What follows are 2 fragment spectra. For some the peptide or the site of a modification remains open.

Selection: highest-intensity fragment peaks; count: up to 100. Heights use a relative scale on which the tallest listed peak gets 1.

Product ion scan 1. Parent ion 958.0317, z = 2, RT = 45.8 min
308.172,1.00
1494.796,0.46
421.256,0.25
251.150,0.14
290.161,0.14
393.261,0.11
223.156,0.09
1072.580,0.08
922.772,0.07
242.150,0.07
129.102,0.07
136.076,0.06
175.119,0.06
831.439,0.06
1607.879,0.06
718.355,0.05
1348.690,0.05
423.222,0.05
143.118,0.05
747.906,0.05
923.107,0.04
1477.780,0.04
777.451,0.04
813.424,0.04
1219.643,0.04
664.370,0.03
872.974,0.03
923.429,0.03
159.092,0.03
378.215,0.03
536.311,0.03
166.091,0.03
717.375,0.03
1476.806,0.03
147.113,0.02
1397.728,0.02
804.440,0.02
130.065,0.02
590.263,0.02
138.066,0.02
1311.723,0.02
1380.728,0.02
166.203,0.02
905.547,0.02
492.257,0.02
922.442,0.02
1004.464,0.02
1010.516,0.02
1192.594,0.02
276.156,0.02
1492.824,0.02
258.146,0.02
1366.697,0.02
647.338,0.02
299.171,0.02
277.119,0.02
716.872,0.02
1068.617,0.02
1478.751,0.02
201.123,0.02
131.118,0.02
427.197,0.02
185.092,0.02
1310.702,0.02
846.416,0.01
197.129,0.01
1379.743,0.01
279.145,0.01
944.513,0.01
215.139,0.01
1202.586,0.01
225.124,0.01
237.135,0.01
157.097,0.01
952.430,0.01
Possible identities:
1. AVHLPSGGQYKIQIFEK, 0.99
Backbone bonds with an ion: 13 of 16
Fragment annotation:
129.102  y1-18
136.076  imm(Y)
143.118  a2
147.113  y1
157.097  PS-28 internal
185.092  PS internal
223.156  HL-28 internal
237.135  VH internal
242.150  IQ internal
251.150  HL internal
258.146  y2-18
276.156  y2
277.119  FE internal
290.161  b3-18
308.172  b3
393.261  a4
421.256  b4
423.222  y3
427.197  PSGGQ internal
536.311  y4
647.338  y5-17
664.370  y5
747.906  y13^2+
777.451  y6
804.440  y14^2+
872.974  y15^2+
905.547  y7
1010.516  b10
1068.617  y8
1310.702  y11
1379.743  b13
1380.728  y12-17
1397.728  y12
1476.806  y13-18
1477.780  y13-17
1492.824  b14
1494.796  y13
1607.879  y14

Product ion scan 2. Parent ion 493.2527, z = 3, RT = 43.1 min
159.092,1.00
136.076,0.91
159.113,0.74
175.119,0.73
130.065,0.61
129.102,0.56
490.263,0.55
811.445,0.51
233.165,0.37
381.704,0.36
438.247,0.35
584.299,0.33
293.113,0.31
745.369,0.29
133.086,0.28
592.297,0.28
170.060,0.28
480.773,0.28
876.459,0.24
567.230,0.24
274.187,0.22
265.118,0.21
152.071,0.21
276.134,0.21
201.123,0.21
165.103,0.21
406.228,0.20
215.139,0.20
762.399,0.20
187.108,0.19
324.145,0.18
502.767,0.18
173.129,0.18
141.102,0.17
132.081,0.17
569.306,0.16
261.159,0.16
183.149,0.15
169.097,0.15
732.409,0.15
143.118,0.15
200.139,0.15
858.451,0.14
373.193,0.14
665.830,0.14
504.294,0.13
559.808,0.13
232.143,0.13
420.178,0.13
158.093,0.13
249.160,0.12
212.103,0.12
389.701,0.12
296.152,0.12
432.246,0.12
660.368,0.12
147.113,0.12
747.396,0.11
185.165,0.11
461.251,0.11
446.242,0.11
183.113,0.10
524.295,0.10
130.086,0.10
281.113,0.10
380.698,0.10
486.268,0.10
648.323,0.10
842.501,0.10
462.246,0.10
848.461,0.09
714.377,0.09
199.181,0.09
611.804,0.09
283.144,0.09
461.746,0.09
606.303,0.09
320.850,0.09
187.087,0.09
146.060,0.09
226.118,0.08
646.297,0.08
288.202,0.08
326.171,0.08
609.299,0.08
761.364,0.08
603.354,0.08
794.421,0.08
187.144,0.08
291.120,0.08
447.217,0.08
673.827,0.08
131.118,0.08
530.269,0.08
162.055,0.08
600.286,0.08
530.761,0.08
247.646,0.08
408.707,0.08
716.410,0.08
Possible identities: no confident match

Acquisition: The specimen is from Homo sapiens. Conditions of this sample: material: lens fiber cells; extract: urea-insoluble fraction; lens region: outer nucleus. Digestion enzyme: trypsin. Instrument: Q Exactive, HCD.